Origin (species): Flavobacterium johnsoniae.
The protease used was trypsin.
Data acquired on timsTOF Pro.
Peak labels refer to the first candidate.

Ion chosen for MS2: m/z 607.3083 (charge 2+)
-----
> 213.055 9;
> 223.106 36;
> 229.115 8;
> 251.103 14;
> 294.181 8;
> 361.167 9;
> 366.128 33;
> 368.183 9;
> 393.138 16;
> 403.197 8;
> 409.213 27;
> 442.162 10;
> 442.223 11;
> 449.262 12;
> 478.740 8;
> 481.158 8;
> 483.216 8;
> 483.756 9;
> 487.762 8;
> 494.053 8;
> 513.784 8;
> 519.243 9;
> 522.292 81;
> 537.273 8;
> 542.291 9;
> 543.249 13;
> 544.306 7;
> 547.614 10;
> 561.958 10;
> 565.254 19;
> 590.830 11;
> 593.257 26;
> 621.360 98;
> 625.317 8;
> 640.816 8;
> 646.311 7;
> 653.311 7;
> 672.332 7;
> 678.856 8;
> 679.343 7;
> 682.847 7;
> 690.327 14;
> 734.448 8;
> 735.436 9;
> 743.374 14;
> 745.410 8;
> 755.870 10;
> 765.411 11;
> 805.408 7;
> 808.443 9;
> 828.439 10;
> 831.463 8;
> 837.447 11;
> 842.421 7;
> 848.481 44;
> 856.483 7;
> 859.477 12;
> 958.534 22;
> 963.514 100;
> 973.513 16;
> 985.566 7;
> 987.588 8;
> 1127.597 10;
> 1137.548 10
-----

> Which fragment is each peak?
mz,ion
294.181,y2 +FK
409.213,y3 +D
522.292,y4 +I
621.360,y5 +V
734.448,y6 +I
848.481,y7 +N
963.514,y8 +D
251.103,b2 +SY
366.128,b3 +D
593.257,b5 +NI
805.408,b7 +VI
831.463,y7-NH3
223.106,a2
393.138,internal YDN

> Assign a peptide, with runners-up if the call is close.
SYDNIVIDFK [firm]

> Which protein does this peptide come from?
Outer membrane lipoprotein-sorting protein (SAMN05444388_106153, A0A1M5Q2X5), residues 54 to 63; it is shared, with other genes numbering 1.

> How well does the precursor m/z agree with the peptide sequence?
Taking 607.3086 as the calculated m/z, the error equals -0.5 ppm.

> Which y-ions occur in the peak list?
y2, y3, y4, y5, y6, y7 and y8.